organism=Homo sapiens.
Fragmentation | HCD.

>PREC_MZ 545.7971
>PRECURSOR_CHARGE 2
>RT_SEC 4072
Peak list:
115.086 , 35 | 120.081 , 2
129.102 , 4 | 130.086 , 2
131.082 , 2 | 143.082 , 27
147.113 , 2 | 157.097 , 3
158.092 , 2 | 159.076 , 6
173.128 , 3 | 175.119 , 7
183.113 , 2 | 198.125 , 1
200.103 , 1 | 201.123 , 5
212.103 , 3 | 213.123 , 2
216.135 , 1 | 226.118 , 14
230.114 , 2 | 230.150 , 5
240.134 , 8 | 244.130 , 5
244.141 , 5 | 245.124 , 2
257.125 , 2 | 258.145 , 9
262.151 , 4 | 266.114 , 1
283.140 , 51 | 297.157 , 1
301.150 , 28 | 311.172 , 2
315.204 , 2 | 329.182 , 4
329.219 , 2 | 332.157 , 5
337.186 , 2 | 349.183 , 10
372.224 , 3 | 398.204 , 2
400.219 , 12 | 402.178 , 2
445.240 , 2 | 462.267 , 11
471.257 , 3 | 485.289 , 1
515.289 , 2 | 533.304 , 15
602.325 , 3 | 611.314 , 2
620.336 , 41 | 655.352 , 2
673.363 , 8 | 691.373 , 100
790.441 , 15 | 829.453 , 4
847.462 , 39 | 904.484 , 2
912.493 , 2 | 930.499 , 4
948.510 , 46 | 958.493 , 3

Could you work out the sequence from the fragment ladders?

Precursor m/z = 545.7971, charge = 2+, neutral mass = 1089.580 Da.

y series (read from the C-terminus; start 19.018, water plus a proton):
y1 175.119: +156.101 = R
y2 262.151: +87.032 = S
y3 349.183: +87.032 = S
y4 462.267: +113.084 = L/I
y5 533.304: +71.037 = A
y6 620.336: +87.032 = S
y7 691.373: +71.037 = A
y8 790.441: +99.068 = V
y9 847.462: +57.021 = G
y10 948.510: +101.048 = T
MH+ - last y ion: 142.08 = a mass that would fit A + A

b ladder, read from the N-terminal end, beginning with a proton (1.007):
b 143.082: +142.075 = a mass that would fit A + A
b 244.130: +101.048 = T
b 301.150: +57.020 = G
b 400.219: +99.069 = V
b 471.257: +71.038 = A

Sequence with mass gaps: <gap 142.075>TGVASALSSR. Any L could be I.

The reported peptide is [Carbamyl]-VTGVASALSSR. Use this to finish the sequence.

[Carbamyl]-V accounts for the 142.075 gap (calc. 142.074).
Whole peptide: calculated 1089.578 Da, measured 1089.580.

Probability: 0.99
Assigned peaks:
115.086  a1
129.102  int GV-CO
131.082  int TG-CO
143.082  b1
157.097  int GV
158.092  y1-NH3
159.076  int TG
173.128  int LS-CO
175.119  y1
183.113  int LS-H2O
201.123  int LS
212.103  int ASA-H2O
216.135  a2
226.118  b2-H2O
230.114  int ASA
240.134  int TGV-H2O
244.130  b2
244.141  y2-H2O
245.124  y2-NH3
258.145  int TGV
262.151  y2
283.140  b3-H2O
301.150  b3
329.182  int TGVA
332.157  y3-NH3
337.186  y7-H2O^2
349.183  y3
372.224  a4
400.219  b4
445.240  y4-NH3
462.267  y4
471.257  b5
515.289  y5-H2O
533.304  y5
602.325  y6-H2O
611.314  b7-H2O
620.336  y6
673.363  y7-H2O
691.373  y7
790.441  y8
847.462  y9
930.499  y10-H2O
948.510  y10